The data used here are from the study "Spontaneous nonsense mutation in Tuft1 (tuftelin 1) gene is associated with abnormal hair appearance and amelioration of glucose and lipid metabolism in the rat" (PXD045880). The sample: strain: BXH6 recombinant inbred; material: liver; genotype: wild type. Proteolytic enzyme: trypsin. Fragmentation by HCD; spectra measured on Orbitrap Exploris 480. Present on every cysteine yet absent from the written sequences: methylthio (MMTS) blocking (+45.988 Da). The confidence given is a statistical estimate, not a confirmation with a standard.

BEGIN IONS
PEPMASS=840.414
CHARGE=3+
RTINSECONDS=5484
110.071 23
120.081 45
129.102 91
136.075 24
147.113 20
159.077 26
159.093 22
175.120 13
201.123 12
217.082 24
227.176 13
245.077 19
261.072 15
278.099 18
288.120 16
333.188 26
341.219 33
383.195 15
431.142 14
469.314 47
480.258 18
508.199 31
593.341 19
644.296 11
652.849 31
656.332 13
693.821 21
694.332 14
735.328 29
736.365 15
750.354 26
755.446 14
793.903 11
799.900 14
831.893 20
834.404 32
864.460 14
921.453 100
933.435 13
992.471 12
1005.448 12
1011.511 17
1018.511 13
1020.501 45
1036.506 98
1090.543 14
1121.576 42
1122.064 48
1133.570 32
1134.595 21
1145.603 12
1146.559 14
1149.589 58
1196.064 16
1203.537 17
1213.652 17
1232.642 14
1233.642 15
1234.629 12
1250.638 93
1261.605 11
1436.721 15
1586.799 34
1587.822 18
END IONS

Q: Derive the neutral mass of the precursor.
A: 2518.220 Da, obtained as 3 × (m/z − 1.00728).

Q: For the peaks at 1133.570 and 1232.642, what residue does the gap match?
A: The peaks are 99.072 apart, matching valine (V) with residue mass 99.068.

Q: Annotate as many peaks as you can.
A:
175.12: y1 +R
508.20: y4 +PCS
735.33: y6 +NI
834.40: y7 +V
1020.50: y9 +VS
1133.57: y10 +L
1232.64: y11 +V
1586.80: y14 +PQE
793.90: y14^2+
1121.58: y20^2+
1196.06: y21^2+ +C
278.10: b2 +KC
933.44: b8
644.30: b11^2+ +PQE
693.82: b12^2+ +V
750.35: b13^2+ +L
799.90: b14^2+ +V
736.37: y13-H2O^2+
261.07: b2-NH3
1233.64: y11 isotope

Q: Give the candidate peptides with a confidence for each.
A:
- KCPDSDLKPQEVLVSVNIPCSR (99%)

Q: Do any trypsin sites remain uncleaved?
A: The count is 1, after K1.